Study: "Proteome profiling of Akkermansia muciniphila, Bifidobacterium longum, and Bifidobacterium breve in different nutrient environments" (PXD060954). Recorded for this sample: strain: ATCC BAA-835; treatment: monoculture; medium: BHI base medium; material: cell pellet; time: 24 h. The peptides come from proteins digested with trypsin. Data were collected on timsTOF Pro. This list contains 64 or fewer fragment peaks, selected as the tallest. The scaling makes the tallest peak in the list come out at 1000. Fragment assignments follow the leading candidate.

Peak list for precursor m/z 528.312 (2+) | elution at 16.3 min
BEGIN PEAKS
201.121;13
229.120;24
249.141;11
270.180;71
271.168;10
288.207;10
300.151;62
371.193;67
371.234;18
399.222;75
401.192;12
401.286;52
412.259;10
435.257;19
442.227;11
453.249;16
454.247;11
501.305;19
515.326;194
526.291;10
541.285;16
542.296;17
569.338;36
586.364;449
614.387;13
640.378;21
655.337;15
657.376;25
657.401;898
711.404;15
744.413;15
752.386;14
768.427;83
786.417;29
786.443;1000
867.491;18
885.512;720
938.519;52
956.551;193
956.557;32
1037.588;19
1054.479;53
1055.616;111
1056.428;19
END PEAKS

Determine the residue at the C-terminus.
R = arginine.

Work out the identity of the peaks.
401.286 is y3, 515.326 is y4, 586.364 is y5, 657.401 is y6, 786.443 is y7, 885.512 is y8, 956.551 is y9, 270.180 is b3, 399.222 is b4, 655.337 is b7, 768.427 is b8, 569.338 is y5-17, 640.378 is y6-17, 1055.616 is precursor, 300.151 is int. AVE, 371.193 is int. AVEA

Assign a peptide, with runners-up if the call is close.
{"VAVEAANILR": "99%"}

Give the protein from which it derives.
Large ribosomal subunit protein uL13 (rplM, B2URH4), residues 28 to 37.

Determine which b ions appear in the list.
b3, b4, b7 and b8.

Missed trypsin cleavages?
None.

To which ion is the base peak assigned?
The m/z 786.443 peak is y7, meaning the last 7 residues (EAANILR), charge 1+.